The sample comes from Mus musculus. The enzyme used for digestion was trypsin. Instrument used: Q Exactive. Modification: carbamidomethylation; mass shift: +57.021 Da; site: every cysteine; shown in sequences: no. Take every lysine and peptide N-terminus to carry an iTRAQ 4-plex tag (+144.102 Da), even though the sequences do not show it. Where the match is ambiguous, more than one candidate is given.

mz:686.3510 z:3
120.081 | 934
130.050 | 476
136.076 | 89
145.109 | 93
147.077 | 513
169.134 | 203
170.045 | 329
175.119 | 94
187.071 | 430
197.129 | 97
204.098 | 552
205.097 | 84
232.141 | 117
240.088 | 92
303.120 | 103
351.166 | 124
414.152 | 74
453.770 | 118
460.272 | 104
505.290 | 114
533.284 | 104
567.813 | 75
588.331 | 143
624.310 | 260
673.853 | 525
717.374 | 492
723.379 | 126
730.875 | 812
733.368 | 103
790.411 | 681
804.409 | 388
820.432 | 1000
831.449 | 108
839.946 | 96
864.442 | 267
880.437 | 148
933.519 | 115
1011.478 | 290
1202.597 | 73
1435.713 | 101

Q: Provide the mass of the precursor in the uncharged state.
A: A neutral mass of 2056.031 Da follows from (m/z − 1.00728) × 3.

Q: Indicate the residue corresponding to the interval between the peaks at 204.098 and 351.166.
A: Spacing 147.068 -> phenylalanine (F), residue mass 147.068.

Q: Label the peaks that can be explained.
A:
* 147.077 = y1 +Q
* 204.098 = y2 +G
* 351.166 = y3 +F
* 232.141 = b1 +S
* 533.284 = b4 +GPF
* 831.449 = b7 +GQI
* 567.813 = b9++ +FR
* 673.853 = b11++ +PD
* 730.875 = b12++ +N
* 804.409 = b13++ +F
* 130.050 = y1-NH3
* 187.071 = y2-NH3
* 505.290 = a4
* 205.097 = internal FG
* 120.081 = Imm-F
* 145.109 = whole tag

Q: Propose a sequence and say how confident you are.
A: SGPFGQIFRPDNFVFGQ
Match probability: 99%